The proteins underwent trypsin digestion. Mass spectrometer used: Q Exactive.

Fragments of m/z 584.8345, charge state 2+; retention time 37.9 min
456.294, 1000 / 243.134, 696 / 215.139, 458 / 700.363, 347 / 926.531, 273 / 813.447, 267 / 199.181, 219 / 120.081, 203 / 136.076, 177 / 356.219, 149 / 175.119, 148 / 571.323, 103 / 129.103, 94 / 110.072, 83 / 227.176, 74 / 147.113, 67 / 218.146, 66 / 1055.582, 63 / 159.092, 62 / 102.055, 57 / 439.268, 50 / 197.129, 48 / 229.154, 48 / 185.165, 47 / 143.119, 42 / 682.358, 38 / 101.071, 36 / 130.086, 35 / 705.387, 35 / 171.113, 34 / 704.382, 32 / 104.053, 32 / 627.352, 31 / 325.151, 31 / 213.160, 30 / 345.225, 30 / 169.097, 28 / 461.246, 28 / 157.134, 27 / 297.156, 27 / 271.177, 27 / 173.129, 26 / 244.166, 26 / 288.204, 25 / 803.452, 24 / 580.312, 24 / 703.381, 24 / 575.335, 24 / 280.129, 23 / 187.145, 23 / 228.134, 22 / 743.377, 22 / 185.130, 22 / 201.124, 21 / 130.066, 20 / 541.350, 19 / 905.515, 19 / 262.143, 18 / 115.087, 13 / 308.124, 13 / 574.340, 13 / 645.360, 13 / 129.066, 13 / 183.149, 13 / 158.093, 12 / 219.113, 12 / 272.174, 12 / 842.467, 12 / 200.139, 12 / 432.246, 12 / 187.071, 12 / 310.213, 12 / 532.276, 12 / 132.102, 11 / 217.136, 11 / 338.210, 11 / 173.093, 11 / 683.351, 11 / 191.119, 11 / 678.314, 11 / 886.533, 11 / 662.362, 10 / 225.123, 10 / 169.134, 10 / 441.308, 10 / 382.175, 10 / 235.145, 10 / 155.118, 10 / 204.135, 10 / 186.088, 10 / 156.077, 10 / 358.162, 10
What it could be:
- LELIEDPALR | 99%
PTMs: none
Calculated mass: 1167.6499 Da
Error: +3.9 ppm
Intensity explained: 67%
Bond coverage: 8 of 9
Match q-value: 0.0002
Order taken from the database: P7-A8
Fragment ions: {"y1": 175.119, "y2": 288.204, "y4": 456.294, "y5": 571.323, "y6": 700.363, "y7": 813.447, "y8": 926.531, "y9": 1055.582, "b2": 243.134, "b3": 356.219, "y1-NH3": 158.093, "y2-NH3": 271.177, "y4-NH3": 439.268, "y6-H2O": 682.358, "b2-H2O": 225.123, "b3-H2O": 338.210, "a2": 215.139, "AL-CO internal": 157.134, "PA internal": 169.097, "AL internal": 185.130, "LI-CO internal": 199.181, "LI internal": 227.176, "IED internal": 358.162, "imm(E)": 102.055}